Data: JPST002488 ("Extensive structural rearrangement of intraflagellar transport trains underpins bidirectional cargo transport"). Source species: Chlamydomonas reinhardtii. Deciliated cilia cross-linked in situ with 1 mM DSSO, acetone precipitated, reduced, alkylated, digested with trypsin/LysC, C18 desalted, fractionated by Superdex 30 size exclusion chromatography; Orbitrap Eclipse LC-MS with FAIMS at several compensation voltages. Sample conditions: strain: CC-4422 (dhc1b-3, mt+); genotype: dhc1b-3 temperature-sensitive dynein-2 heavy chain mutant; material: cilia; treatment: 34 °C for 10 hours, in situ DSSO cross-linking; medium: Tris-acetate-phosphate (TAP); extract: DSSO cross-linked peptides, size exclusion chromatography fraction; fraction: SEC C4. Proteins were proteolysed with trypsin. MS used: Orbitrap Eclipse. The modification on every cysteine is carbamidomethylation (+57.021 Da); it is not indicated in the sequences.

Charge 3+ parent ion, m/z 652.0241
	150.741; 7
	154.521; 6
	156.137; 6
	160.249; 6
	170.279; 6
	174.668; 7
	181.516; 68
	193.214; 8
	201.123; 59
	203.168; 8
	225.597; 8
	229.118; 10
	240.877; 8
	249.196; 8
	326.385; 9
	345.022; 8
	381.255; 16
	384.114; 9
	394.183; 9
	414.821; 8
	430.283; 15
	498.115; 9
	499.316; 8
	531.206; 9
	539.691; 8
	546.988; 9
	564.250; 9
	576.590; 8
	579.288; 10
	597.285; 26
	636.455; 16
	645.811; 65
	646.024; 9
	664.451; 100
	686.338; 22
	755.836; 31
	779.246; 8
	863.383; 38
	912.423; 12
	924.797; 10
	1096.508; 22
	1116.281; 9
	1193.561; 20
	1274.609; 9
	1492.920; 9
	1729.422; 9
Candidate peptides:
  ARLPILPPPSMTTEQFR [90%]
Mods: none
Chemical formula: C88H144N24O24S
Monoisotopic mass: 1953.0506 Da
Precursor error: -0.1 ppm
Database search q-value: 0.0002
Protein match: 3-dehydroquinate synthase, chloroplastic (CHLRE_08g368950v5, A8J463)
Precursor neutral mass: 1953.050 Da
Ions assigned: b7++ 381.255, y4 579.288, y10++ 597.285, a6 636.455, y11++ 645.811, precursor-H2O+++ 646.024, b6 664.451, y7 912.423, y9 1096.508, y10 1193.561